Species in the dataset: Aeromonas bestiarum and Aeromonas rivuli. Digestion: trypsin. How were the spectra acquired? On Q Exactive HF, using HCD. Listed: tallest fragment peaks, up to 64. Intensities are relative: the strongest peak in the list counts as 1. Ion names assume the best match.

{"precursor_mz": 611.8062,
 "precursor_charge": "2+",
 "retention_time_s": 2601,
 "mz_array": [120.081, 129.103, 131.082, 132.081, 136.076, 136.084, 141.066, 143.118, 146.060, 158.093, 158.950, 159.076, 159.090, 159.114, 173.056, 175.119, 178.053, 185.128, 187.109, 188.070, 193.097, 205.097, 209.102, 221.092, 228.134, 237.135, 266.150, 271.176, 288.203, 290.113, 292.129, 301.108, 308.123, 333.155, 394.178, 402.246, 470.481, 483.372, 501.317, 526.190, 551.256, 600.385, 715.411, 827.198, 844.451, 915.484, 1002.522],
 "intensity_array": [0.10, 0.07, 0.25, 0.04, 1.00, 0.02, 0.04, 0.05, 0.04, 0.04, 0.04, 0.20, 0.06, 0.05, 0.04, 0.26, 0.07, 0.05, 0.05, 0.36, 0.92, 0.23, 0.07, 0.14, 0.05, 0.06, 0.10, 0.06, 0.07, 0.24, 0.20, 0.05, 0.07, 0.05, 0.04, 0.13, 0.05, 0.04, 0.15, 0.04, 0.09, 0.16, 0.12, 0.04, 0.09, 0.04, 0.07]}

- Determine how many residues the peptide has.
  Length: 11 residues.

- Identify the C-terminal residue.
  Arginine, symbol R.

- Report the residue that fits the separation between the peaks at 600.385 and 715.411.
  Difference 115.026, in line with aspartate (D) (residue mass 115.027).

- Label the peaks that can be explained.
  y1: 175.119
y2: 288.203
y3: 402.246
y4: 501.317
y5: 600.385
y6: 715.411
y7: 844.451
y8: 915.484
y9: 1002.522
b2: 221.092
b3: 308.123
y1-NH3: 158.093
y2-NH3: 271.176
b3-H2O: 290.113
a2: 193.097
internal-SA-CO: 131.082
internal-SA-H2O: 141.066
internal-SA: 159.076
internal-NL: 228.134
imm. Y: 136.076

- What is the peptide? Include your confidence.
  * GYSAEDVVNLR (prob. 0.99)

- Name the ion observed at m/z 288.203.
  For m/z 288.203, the assignment is y2: the last 2 residues (LR), charge 1+.